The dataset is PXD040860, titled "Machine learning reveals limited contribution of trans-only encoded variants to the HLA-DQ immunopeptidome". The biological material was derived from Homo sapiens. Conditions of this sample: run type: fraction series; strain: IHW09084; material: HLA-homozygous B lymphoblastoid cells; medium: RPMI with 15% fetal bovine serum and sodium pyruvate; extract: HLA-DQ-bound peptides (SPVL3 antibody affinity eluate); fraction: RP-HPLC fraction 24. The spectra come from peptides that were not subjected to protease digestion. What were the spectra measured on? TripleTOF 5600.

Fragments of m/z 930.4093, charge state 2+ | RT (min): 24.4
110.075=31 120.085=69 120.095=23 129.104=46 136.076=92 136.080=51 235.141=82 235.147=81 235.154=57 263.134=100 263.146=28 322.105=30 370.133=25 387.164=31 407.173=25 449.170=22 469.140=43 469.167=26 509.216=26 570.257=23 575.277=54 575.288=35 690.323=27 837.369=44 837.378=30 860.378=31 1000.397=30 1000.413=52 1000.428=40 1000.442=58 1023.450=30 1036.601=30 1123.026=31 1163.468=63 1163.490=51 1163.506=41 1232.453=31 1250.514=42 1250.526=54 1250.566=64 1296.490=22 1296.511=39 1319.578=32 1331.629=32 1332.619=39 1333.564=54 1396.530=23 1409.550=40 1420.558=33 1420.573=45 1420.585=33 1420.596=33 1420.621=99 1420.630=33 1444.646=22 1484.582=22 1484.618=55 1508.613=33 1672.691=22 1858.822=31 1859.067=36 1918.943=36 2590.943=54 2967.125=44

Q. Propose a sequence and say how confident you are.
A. VYLSM(+15.99)SYYFDRDDVA
Conf.: near certain
Close rivals: n/a

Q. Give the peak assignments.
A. [(136.076, "immonium Y"), (235.147, "a2"), (263.134, "b2"), (322.105, "int. SM(+15.99)S"), (387.164, "int. DRD"), (575.277, "y5"), (837.378, "y7"), (860.378, "b7"), (1000.442, "y8"), (1023.450, "b8"), (1163.506, "y9"), (1250.526, "y10"), (1333.564, "y11-CH4SO"), (1420.596, "y12-CH4SO"), (1484.582, "y12")]